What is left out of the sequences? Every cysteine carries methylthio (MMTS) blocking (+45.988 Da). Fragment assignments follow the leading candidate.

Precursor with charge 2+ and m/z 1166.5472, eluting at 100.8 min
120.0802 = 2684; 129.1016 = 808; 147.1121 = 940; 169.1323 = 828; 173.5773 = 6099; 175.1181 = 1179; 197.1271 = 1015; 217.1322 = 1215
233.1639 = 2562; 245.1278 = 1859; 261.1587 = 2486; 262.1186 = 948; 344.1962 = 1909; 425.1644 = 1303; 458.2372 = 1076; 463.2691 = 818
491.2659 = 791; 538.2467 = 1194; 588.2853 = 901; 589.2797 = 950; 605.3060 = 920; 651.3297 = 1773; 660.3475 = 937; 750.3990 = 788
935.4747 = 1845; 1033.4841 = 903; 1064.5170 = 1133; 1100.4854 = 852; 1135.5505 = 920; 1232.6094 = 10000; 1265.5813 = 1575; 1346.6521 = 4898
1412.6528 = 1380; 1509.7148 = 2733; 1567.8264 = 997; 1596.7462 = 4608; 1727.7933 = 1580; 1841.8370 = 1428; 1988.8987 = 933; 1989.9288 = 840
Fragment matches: y1 +R 175.1181 | y3 +CT 425.1644 | y4 +L 538.2467 | y5 +L 651.3297 | y6 +V 750.3990 | y8 +NA 935.4747 | y9 +E 1064.5170 | y10 +A 1135.5505 | y11 +P 1232.6094 | y12 +N 1346.6521 | y13 +Y 1509.7148 | y14 +S 1596.7462 | y15 +M 1727.7933 | y16 +N 1841.8370 | y17 +F 1988.8987 | b2 +FP 245.1278 | b3 +V 344.1962 | b4 +F 491.2659 | b5 +N 605.3060 | b9 1100.4854 | b5-17 588.2853 | a2 217.1322 | a4 463.2691 | int. PV-28 169.1323 | int. PV 197.1271 | int. FN 262.1186 | int. PVFN 458.2372 | int. PVFNM 589.2797 | immonium F 120.0802
Plausible peptides:
#1 FPVFNMSYNPAENAVLLCTR (prob. 0.99)
Mods: only the fixed ones
Formula: C104H158N26O29S3
Calculated mass: 2331.0850 Da
Bonds covered: 16 of 19
Source protein: Coatomer subunit alpha (Copa, Q8CIE6)
Protein positions: 363-382
Precursor neutral mass: 2331.080 Da
Order not fixed by the main ion series: F1-P2, N13-A14, C18-T19

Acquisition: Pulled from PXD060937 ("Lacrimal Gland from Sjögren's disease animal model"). The analysed material came from Mus musculus. Protein cleavage by trypsin. MS instrument: Orbitrap Fusion ETD | fragmentation: HCD.